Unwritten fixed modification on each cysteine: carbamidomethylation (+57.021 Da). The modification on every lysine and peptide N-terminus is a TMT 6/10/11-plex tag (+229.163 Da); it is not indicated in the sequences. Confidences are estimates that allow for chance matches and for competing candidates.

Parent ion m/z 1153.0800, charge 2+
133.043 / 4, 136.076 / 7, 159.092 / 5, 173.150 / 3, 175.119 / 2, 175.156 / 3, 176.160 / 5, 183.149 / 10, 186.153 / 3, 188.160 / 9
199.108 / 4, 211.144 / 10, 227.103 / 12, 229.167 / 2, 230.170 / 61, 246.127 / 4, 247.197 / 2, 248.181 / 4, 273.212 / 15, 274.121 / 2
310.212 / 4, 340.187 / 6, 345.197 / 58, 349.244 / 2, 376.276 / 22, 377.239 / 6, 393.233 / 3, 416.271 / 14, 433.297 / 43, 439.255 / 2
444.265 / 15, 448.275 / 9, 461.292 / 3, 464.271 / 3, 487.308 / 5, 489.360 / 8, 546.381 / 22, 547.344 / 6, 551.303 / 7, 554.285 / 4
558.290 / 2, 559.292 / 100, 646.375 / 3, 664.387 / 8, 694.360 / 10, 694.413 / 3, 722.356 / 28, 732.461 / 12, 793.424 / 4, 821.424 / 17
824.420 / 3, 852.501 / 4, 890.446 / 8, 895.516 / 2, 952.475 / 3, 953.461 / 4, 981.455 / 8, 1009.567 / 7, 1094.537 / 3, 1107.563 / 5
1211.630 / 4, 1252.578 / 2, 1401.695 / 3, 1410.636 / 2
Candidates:
#1 DVDYVCISDNYWLGK [99%]
Mods: only the fixed ones
Formula: C99[13C]8H159N21[15N]2O31S
Theoretical neutral mass: 2304.1502 Da
Cleavages seen: 13 of 14
Source protein: Cytosolic non-specific dipeptidase (Cndp2, Q9D1A2)
Protein positions: 187-201
Protein's organism: Mus musculus
Precursor neutral mass: 2304.145 Da
Order taken from the database: S8-D9
Interpreted peaks: y1 (376.28); y2 (433.30); y3 (546.38); y4 (732.46); y5 (895.52); y6 (1009.57); y8 (1211.63); b1 (345.20); b2 (444.27); b3 (559.29); b4 (722.36); b5 (821.42); b6 (981.46); b7 (1094.54); b10 (1410.64); y7-NH3 (1107.56); y7-NH3++ (554.29); a2 (416.27); a4 (694.36); a5 (793.42); a6 (953.46); int CI-CO (246.13); int CI (274.12); immonium C(cam) (133.04); immonium Y (136.08); immonium W (159.09); intact tag (230.17)

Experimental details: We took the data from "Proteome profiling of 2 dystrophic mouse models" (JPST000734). Sample origin: Mus musculus. The sample was digested using trypsin. Data were collected with HCD fragmentation on Q Exactive.